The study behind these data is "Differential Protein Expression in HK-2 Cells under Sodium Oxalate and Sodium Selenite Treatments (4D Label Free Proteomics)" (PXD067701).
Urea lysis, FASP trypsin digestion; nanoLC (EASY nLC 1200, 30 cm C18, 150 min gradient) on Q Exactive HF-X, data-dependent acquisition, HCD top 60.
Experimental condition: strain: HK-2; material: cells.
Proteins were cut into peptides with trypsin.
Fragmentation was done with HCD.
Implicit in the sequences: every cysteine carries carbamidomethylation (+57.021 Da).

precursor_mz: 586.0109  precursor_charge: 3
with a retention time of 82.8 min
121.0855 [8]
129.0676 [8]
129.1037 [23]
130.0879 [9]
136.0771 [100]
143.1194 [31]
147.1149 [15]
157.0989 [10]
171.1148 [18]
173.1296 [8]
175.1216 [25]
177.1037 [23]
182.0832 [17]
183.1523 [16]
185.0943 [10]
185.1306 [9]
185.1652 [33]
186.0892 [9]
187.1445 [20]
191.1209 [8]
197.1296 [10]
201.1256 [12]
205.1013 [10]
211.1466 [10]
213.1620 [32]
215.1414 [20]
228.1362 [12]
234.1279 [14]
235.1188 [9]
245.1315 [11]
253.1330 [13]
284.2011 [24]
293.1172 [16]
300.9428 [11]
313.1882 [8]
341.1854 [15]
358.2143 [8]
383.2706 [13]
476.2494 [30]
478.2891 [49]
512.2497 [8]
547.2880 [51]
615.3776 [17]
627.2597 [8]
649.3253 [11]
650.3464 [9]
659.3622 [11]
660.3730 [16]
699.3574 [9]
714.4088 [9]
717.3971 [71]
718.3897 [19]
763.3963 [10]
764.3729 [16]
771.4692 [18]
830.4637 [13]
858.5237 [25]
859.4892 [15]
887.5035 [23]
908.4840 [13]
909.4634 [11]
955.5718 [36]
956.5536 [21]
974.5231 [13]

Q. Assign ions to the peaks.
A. 175.1216 [y1] | 185.1652 [a2] | 186.0892 [internal GGA] | 213.1620 [b2] | 228.1362 [internal GLG] | 284.2011 [b3] | 383.2706 [b4] | 476.2494 [y4] | 547.2880 [y5] | 660.3730 [y6] | 717.3971 [y7] | 830.4637 [y8] | 887.5035 [y9] | 974.5231 [y10]

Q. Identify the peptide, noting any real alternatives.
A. LVAVITGGASGLGLATAER (99%)

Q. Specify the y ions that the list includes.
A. y1, y4, y5, y6, y7, y8, y9 and y10.

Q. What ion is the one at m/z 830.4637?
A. You are looking at y8 at m/z 830.4637, which corresponds to the last 8 residues (LGLATAER), charge 1+.